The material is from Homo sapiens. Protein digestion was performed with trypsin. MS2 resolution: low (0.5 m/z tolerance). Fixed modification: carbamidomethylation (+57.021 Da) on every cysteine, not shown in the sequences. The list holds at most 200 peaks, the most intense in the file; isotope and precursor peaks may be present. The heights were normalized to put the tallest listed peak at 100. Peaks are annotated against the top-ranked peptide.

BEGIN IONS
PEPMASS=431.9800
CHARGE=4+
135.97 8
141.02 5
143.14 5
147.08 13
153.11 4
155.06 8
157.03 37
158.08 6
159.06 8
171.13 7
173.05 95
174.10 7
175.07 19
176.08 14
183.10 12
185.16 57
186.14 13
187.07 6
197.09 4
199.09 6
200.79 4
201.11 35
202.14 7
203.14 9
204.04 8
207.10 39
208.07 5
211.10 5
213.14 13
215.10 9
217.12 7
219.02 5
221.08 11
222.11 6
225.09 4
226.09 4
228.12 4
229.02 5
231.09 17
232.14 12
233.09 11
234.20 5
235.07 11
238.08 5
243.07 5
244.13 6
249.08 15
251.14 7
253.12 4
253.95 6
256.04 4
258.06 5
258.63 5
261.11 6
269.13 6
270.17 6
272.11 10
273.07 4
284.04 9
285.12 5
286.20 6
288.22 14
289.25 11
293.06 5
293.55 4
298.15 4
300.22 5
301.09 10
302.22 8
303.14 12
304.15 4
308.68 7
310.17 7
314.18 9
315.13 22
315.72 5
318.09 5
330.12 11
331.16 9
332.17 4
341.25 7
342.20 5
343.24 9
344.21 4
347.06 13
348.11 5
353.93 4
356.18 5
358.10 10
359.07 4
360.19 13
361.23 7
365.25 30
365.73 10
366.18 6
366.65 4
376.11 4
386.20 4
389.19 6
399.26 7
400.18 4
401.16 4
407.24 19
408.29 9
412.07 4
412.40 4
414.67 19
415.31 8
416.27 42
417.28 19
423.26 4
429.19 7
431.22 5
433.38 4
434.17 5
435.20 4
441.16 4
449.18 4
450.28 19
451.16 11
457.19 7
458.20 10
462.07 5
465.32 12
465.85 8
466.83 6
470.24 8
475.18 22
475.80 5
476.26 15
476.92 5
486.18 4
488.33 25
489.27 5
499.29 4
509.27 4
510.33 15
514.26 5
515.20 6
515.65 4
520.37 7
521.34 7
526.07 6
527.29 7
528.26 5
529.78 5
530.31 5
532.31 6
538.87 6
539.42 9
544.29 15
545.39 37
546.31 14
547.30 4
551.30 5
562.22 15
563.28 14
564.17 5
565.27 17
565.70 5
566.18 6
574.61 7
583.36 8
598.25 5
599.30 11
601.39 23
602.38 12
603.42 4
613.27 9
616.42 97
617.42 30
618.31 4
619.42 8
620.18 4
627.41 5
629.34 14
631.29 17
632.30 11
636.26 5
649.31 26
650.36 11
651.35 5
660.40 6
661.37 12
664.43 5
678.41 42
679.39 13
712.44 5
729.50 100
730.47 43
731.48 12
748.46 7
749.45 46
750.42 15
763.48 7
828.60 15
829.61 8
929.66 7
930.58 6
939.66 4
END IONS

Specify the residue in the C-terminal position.
Lysine, symbol K.

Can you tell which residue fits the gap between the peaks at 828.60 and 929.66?
Observed difference: 101.06. Matching residue: threonine (T). Residue mass: 101.05.

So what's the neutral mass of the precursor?
Applying (m/z − 1.00728) × 4 yields 1723.891 Da.

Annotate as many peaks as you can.
y1 (147.08) | y3 (416.27) | y4 (545.39) | y5 (616.42) | y6 (729.50) | y6++ (365.25) | y7 (828.60) | y8 (929.66) | y8++ (465.32) | b3 (360.19) | b4 (475.18) | b5 (562.22) | b6 (649.31) | b2-NH3 (272.11) | b4-NH3 (458.20) | b5-H2O (544.29) | b6-H2O (631.29) | y4 isotope (546.31) | y5 isotope (617.42) | b6 isotope (650.36) | y6 isotope (730.47) | y7 isotope (829.61)

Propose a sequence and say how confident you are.
1. KCADSSFTVLAELRK (confidence 0.99)

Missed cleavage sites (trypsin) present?
n = 2; after K1 and R14.

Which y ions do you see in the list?
y1, y3, y4, y5, y6, y7 and y8.

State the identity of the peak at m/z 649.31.
At m/z 649.31: b6, corresponding to the first 6 residues (KCADSS), charge 1+.